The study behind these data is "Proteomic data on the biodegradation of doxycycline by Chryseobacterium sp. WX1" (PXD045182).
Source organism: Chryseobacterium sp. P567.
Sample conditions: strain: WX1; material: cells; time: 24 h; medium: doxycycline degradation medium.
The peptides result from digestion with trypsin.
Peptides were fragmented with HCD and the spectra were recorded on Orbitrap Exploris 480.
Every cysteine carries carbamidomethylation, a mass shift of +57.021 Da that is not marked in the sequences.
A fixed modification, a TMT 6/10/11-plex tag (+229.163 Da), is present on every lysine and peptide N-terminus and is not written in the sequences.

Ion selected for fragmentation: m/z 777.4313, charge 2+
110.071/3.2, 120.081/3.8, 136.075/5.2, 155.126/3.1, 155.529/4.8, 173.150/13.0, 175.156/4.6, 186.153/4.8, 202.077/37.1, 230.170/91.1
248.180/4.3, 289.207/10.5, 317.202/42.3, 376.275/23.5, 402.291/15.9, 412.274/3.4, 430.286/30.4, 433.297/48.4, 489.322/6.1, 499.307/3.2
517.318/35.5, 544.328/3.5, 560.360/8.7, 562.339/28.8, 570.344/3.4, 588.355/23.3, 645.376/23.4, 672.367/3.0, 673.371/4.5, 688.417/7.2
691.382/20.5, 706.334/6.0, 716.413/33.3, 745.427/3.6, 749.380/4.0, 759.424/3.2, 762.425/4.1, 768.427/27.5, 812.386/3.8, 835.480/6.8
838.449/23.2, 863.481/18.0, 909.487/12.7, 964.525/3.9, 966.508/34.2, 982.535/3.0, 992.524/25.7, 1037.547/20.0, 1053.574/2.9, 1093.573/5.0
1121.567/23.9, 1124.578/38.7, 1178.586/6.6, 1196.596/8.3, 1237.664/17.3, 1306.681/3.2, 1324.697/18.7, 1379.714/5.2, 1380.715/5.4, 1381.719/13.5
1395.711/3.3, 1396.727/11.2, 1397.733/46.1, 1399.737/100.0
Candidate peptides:
  SLSAGAFEEGK (99%)
Modified residues: only the fixed ones | Calculated mass: 1552.8503 Da | Precursor error: -1.4 ppm | Backbone bonds with an ion: 10 of 10 | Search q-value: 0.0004 | Precursor neutral mass: 1552.848 Da | Cleavage: one end was not made by the enzyme
Peak assignments:
| m/z | ion |
|---|---|
| 120.08 | imm. F |
| 230.17 | intact tag |
| 289.21 | a1 |
| 317.20 | b1 |
| 376.28 | y1 |
| 402.29 | a2 |
| 412.27 | b2-H2O |
| 430.29 | b2 |
| 433.30 | y2 |
| 489.32 | a3 |
| 499.31 | b3-H2O |
| 517.32 | b3 |
| 544.33 | y3-H2O |
| 560.36 | a4 |
| 562.34 | y3 |
| 570.34 | b4-H2O |
| 588.36 | b4 |
| 645.38 | b5 |
| 673.37 | y4-H2O |
| 688.42 | a6 |
| 691.38 | y4 |
| 716.41 | b6 |
| 768.43 | p-H2O^2+ |
| 838.45 | y5 |
| 863.48 | b7 |
| 909.49 | y6 |
| 964.53 | a8 |
| 966.51 | y7 |
| 992.52 | b8 |
| 1037.55 | y8 |
| 1093.57 | a9 |
| 1121.57 | b9 |
| 1124.58 | y9 |
| 1178.59 | b10 |
| 1237.66 | y10 |